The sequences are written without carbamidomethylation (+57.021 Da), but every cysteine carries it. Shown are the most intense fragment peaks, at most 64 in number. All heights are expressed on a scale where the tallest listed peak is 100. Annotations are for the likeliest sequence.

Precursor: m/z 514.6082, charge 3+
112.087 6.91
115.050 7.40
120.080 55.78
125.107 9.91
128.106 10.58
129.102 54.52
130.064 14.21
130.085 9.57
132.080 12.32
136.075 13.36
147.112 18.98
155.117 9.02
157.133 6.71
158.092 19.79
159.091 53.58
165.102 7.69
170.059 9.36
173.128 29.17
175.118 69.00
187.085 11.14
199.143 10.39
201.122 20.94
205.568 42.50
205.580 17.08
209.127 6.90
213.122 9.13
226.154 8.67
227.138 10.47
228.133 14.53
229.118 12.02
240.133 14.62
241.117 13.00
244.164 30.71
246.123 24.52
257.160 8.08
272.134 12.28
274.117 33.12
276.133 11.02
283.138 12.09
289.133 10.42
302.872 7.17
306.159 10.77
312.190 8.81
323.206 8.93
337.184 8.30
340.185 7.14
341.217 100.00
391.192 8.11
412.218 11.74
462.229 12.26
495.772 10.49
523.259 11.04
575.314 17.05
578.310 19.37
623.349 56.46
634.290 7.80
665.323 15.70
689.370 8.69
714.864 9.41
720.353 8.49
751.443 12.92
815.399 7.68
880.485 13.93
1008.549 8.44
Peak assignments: 147.11 [y(1)+], 244.16 [y(2)+], 341.22 [y(3)+], 623.35 [y(6)+], 751.44 [y(7)+], 880.49 [y(8)+], 1008.55 [y(9)+], 578.31 [y(10)++], 714.86 [y(12)++], 201.12 [b(2)+], 129.10 [y(1)-H2O+], 130.09 [y(1)-NH3+], 226.15 [y(2)-H2O+], 227.14 [y(2)-NH3+], 323.21 [y(3)-H2O+], 173.13 [a(2)+], 283.14 [int. PGQ], 412.22 [int. Q[Deamidated]KPG], 120.08 [F immonium], 159.09 [W immonium]
Likeliest peptide: LSWFQQ[Deamidated]KPGQPPK, probability 0.95
Modified residues: deamidation on Q6; Calculated mass: 1540.8038 Da; Intensity explained: 48%; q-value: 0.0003; Precursor neutral mass: 1540.803 Da

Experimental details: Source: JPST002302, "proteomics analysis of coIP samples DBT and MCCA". Sample species: Mus musculus. The proteins had been digested by trypsin. Data were collected with HCD fragmentation on Q Exactive.